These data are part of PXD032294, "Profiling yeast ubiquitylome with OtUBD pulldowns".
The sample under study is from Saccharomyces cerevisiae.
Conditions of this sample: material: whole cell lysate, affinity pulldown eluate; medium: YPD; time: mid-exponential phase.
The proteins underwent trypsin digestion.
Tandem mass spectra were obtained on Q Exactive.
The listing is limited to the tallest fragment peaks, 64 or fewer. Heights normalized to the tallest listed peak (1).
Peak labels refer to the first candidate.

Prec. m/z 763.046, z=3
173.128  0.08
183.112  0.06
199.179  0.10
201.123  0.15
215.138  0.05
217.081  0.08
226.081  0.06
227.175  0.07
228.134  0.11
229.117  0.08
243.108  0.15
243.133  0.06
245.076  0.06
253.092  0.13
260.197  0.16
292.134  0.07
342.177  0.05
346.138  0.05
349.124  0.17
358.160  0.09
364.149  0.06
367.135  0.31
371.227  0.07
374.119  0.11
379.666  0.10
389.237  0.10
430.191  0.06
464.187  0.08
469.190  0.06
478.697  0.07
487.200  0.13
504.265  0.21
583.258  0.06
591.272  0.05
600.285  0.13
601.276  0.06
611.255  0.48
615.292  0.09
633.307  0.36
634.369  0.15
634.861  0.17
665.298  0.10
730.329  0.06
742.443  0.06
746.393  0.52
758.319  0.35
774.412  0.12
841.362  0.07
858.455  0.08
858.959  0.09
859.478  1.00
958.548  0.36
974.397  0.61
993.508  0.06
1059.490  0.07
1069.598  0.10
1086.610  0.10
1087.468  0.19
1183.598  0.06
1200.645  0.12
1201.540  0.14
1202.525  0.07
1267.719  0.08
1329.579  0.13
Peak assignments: 260.20: y(2) | 389.24: y(3) | 504.27: y(4) | 633.31: y(5) | 746.39: y(6) | 859.48: y(7) | 958.55: y(8) | 1086.61: y(9) | 1200.65: y(10) | 253.09: b(2) | 367.14: b(3) | 464.19: b(4) | 611.26: b(5) | 758.32: b(6) | 379.67: b(6)++ | 430.19: b(7)++ | 974.40: b(8) | 1087.47: b(9) | 1201.54: b(10) | 601.28: b(10)++ | 1329.58: b(11) | 665.30: b(11)++ | 371.23: y(3)-H2O | 615.29: y(5)-H2O | 1183.60: y(10)-NH3 | 349.12: b(3)-H2O | 841.36: b(7)-H2O | 478.70: b(8)-H2O++ | 583.26: a(5) | 730.33: a(6) | 1059.49: a(9) | 199.18: internal LI-CO | 201.12: internal DL-CO | 215.14: internal IE-CO | 217.08: internal TD | 227.18: internal LI | 228.13: internal LN | 229.12: internal DL | 243.11: internal NQ | 243.13: internal IE | 245.08: internal ED | 342.18: internal NQV | 346.14: internal FTD-H2O | 358.16: internal IED | 364.15: internal FTD | 374.12: internal EDE | 487.20: internal IEDE
Leading candidate: HDNPFFTDLNQVLIEDELK 0.99
Modified residues: none; Molecular formula: C103H155N25O34; Intensity explained: 84%; Bond coverage: 16 of 18; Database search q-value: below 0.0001; Protein: Arrestin-related trafficking adapter 3 (ALY2, P47029); Organism: Saccharomyces cerevisiae